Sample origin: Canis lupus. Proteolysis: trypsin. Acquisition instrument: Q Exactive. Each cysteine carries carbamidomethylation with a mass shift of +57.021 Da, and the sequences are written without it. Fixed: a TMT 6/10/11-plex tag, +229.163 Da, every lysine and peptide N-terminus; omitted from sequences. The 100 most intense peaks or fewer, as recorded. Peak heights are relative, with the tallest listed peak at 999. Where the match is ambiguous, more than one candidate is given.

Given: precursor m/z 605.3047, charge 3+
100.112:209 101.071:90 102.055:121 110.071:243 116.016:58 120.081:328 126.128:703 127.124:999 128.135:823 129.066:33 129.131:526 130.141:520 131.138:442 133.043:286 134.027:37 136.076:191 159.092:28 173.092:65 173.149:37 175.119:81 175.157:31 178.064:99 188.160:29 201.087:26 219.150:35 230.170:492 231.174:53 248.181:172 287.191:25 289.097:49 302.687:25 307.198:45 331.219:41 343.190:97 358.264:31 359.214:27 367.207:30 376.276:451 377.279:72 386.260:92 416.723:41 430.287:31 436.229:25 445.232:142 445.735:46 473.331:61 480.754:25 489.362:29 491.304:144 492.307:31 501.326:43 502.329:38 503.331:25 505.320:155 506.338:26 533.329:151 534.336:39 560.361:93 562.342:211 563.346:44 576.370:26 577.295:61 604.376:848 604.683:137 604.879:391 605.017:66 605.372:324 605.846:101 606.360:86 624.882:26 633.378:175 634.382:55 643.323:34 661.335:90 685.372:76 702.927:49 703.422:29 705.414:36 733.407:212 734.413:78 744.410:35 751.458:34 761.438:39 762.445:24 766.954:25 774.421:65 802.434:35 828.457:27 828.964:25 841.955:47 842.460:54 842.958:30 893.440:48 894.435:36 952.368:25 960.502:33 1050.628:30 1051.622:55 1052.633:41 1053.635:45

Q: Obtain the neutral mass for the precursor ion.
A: Mass (neutral) 1812.892 Da, computed as (m/z − 1.00728) × 3.

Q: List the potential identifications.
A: {"GVFAECCQAADK": "99%"}

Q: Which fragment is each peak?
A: {"127.124": "reporter ion", "128.135": "reporter ion", "126.128": "reporter ion", "129.131": "reporter ion", "130.141": "reporter ion", "230.170": "tag ion", "376.276": "y1", "131.138": "reporter ion", "120.081": "immonium F", "133.043": "immonium C(cam)", "733.407": "b5", "562.342": "y3", "633.378": "y4", "533.329": "b3", "491.304": "y2", "102.055": "immonium E", "386.260": "b2", "101.071": "immonium Q", "734.413": "b5 iso1", "377.279": "y1 iso1", "634.382": "y4 iso1", "231.174": "tag ion iso1", "893.440": "b6", "563.346": "y3 iso1", "534.336": "b3 iso1", "761.438": "y5", "705.414": "a5", "894.435": "b6 iso1", "744.410": "y5-NH3", "358.264": "a2", "492.307": "y2 iso1", "287.191": "b1", "762.445": "y5 iso1"}

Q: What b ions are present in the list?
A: b1, b2, b3, b5 and b6.

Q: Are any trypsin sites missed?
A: Missed sites: 0.